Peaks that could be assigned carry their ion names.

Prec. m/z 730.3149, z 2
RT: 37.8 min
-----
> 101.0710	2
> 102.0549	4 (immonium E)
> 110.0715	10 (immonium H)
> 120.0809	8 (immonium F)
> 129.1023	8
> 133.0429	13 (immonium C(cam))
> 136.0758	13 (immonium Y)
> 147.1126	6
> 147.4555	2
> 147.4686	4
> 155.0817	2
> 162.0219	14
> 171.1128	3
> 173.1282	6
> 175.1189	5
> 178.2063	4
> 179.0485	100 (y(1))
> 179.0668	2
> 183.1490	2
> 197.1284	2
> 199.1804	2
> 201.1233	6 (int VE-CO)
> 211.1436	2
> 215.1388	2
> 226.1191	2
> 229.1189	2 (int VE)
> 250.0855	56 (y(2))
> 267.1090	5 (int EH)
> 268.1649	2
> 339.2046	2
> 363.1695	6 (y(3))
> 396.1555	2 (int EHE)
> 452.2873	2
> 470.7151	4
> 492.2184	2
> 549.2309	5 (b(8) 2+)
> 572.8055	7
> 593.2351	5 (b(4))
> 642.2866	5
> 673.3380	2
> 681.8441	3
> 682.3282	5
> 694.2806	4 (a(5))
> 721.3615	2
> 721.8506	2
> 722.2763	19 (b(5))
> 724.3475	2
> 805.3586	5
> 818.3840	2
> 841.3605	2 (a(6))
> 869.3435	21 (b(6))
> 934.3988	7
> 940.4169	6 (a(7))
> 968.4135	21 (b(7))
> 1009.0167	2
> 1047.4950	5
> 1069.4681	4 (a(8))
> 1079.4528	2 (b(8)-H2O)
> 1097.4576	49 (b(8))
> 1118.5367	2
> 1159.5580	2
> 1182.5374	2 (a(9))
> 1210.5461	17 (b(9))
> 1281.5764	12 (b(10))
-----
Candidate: YYEHEFVELAC(cam)
Estimated confidence: near certain
Calculated mass: 1458.6126 Da; Order not fixed by the main ion series: Y1-H4

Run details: The sample: run type: standard; material: synthetic tryptic peptide pool. The spectra come from Orbitrap Fusion ETD, and fragmentation was by HCD. Source: synthetic peptides.